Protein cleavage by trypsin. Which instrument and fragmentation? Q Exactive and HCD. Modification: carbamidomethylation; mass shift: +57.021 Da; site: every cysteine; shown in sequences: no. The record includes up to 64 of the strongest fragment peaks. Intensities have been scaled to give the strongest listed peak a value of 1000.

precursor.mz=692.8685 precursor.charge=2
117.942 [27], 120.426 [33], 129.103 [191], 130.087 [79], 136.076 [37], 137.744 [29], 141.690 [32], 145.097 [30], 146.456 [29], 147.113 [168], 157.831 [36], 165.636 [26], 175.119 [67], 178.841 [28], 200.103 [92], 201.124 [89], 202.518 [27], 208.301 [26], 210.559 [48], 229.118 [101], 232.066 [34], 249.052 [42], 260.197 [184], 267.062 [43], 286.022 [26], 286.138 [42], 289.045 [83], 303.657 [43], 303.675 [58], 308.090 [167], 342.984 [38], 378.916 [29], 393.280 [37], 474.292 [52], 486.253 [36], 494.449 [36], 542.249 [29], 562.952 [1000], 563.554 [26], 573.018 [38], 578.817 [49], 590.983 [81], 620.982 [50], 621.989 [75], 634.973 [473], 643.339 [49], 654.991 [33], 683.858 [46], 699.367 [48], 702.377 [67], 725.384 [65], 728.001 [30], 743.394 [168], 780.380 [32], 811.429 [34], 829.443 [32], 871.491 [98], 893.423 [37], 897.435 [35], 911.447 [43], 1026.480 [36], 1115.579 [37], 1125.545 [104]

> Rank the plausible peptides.
* VEGDLKGPDVDIK (99%)

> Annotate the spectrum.
129.103	y(1)-H2O
130.087	y(1)-NH3
147.113	y(1)
201.124	a(2)
229.118	b(2)
260.197	y(2)
286.138	b(3)
474.292	y(4)
578.817	y(11)++
643.339	y(12)++
683.858	precursor-H2O++
699.367	b(7)
725.384	y(7)-H2O
743.394	y(7)
871.491	y(8)
911.447	b(9)
1125.545	b(11)

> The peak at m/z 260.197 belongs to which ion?
That's y(2) at m/z 260.197, in other words the last 2 residues (IK), charge 1+.